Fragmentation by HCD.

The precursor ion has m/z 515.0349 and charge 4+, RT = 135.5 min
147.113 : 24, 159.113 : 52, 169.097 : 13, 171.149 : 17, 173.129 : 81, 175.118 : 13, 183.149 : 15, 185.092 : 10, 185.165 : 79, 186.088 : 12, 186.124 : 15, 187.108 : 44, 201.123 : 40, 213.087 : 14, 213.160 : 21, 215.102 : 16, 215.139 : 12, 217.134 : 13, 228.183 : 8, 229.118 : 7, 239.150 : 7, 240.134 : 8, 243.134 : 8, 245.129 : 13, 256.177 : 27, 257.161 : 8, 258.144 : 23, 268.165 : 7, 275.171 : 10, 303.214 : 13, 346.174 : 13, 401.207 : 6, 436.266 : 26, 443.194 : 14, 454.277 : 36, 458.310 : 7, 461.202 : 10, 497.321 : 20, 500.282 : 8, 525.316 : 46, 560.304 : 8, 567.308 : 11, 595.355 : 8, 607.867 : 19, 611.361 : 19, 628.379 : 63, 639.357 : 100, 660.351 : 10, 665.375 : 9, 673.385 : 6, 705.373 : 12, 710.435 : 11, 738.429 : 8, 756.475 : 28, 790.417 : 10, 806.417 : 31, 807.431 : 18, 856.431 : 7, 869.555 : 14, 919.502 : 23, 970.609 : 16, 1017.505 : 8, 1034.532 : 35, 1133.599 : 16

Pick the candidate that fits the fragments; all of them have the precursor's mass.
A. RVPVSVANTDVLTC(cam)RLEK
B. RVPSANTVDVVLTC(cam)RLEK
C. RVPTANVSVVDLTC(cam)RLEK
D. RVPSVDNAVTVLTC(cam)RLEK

RVPTANVSVVDLTC(cam)RLEK, option C.

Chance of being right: 0.99
Ions assigned: 147.11 [y1], 228.18 [a2], 239.15 [b2-NH3], 256.18 [b2], 258.14 [y2-H2O], 436.27 [b4-H2O], 454.28 [b4], 497.32 [a5], 525.32 [b5], 567.31 [y9 2+], 611.36 [a6], 639.36 [b6], 660.35 [y11 2+], 705.37 [y5], 710.44 [a7], 738.43 [b7], 806.42 [y6], 919.50 [y7], 1017.51 [y8-NH3], 1034.53 [y8], 1133.60 [y9]